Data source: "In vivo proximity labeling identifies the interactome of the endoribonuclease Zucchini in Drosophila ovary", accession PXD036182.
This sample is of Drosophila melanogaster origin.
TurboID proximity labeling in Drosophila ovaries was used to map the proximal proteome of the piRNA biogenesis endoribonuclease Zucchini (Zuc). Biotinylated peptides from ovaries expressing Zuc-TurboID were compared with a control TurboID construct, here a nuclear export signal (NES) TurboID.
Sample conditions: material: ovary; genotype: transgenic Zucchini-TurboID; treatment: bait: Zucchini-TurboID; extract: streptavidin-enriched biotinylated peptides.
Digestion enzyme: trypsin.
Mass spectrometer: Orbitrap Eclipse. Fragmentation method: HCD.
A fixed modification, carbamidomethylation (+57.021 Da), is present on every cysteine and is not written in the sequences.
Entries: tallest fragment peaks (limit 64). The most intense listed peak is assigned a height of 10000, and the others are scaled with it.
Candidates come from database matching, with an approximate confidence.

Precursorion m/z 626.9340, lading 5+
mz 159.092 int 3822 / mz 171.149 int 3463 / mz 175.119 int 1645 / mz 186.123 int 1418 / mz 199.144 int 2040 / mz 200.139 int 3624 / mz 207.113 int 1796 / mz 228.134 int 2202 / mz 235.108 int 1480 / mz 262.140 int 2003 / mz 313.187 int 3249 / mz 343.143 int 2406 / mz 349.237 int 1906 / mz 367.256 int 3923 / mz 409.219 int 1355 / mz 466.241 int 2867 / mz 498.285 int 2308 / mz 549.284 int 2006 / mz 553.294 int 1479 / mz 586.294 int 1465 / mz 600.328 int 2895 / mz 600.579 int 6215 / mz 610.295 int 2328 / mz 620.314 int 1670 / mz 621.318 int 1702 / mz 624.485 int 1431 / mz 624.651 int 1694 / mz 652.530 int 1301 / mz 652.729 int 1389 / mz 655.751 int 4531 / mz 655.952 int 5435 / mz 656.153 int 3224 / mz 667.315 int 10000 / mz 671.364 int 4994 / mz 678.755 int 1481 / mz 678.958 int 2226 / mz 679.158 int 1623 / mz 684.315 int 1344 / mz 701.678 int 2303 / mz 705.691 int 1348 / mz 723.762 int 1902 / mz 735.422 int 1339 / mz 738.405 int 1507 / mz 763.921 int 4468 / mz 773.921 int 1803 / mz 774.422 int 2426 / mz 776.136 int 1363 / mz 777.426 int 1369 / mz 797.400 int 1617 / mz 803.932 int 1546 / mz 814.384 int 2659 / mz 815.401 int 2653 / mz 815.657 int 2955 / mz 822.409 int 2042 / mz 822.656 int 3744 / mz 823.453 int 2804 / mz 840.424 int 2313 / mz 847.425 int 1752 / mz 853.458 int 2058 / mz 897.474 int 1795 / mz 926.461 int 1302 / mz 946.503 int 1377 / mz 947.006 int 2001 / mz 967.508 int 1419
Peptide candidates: {"VVNIVSGALNHAASKKLDLEAWFGGSGAYR": "90%"}
Calculated monoisotopic mass: 3129.6360 Da | Error: -0.7 ppm | Matched intensity: 23% | Backbone bonds with an ion: 9 of 29 | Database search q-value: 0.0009 | Source protein: serine--tRNA ligase (SerRS, Q9VQL1) | Position in protein: 362-391 | Measured neutral mass: 3129.634 Da
Ion assignments: 159.092 = immonium W, 171.149 = a(2), 175.119 = y(1), 199.144 = b(2), 313.187 = b(3), 409.219 = y(3), 466.241 = y(4), 610.295 = y(6), 667.315 = y(7), 814.384 = y(8), 840.424 = y(24)^3+